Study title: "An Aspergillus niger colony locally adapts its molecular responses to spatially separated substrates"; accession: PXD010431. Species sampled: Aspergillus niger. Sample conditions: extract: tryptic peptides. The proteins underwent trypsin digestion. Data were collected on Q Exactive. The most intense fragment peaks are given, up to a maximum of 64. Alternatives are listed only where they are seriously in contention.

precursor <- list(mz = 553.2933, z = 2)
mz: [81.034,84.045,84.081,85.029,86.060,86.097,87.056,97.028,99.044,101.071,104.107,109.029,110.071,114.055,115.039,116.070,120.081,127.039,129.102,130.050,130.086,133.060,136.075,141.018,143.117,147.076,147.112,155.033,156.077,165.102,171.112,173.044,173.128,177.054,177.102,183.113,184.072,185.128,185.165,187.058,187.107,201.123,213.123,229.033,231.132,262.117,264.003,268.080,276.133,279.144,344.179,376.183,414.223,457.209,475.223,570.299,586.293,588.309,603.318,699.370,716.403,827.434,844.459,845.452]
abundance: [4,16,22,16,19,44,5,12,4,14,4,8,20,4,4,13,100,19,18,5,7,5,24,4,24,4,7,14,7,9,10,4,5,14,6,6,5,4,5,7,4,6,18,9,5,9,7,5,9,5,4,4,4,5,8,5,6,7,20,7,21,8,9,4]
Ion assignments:
  84.045 imm Q-17
  84.081 imm K-17
  86.097 imm L/I
  87.056 a2
  101.071 imm Q
  120.081 imm F
  129.102 y1-18
  130.086 y1-17
  147.112 y1
  262.117 b3
  376.183 y3
  414.223 y7-17^2
  586.293 y5-17
  603.318 y5
  699.370 y6-17
  716.403 y6
  827.434 y7-17
  844.459 y7
Peptide call: GGFQIARNDK - almost certain
Mods: none
Chemical formula: C47H76N16O15
Calculated monoisotopic mass: 1104.5676 Da
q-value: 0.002
Neutral mass: 1104.572 Da
Stretches of unproven order: G1-F3, A6-R7, N8-D9